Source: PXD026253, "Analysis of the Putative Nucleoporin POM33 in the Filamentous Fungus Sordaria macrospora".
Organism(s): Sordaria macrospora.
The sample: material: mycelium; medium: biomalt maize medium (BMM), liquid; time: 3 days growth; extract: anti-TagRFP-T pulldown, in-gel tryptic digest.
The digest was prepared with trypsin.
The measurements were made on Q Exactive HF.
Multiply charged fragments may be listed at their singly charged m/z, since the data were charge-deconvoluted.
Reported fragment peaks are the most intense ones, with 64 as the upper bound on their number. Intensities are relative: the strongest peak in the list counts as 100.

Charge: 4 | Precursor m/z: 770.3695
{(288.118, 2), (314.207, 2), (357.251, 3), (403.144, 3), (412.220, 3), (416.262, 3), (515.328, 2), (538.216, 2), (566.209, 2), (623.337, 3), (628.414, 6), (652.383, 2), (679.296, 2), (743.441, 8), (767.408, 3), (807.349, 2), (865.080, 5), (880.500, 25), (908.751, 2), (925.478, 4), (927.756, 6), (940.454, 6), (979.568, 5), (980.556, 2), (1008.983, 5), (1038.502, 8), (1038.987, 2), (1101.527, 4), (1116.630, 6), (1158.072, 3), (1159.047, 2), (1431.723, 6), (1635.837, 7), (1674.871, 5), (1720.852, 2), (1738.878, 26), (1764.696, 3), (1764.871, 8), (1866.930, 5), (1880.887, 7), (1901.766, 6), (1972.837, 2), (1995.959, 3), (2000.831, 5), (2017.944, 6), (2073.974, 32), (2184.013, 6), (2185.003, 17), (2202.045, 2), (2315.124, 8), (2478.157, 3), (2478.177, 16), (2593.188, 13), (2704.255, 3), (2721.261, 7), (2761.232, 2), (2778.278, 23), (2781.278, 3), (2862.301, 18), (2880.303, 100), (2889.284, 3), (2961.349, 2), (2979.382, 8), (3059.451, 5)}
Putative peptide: VVTGEDYLQGHDEGFGEEHVHDIVALGR
How sure: very strong, 99%
Elemental formula: C134H200N38O46
Share of listed intensity explained: 67%
Bond coverage: 20 of 27
Protein's organism: Sordaria macrospora
Precursor neutral mass: 3077.449 Da
Order taken from the database: T3-E5, G14-F15, G16-E17, A25-R28
Assignments: 288.118: int TGE | 403.144: int TGED | 416.262: y4 | 515.328: y5 | 623.337: y11++ | 628.414: y6 | 743.441: y7 | 865.080: y23+++ | 880.500: y8 | 940.454: y17++ | 979.568: y9 | 1008.983: y18++ | 1101.527: y20++ | 1116.630: y10 | 1158.072: y21++ | 1431.723: y13 | 1635.837: y15 | 1764.871: y16 | 2073.974: y19 | 2184.013: y20-H2O | 2185.003: y20-NH3 | 2202.045: y20 | 2315.124: y21 | 2478.177: y22 | 2593.188: y23 | 2704.255: y24-H2O | 2761.232: y25-H2O | 2862.301: y26-H2O | 2880.303: y26 | 2961.349: y27-H2O | 2979.382: y27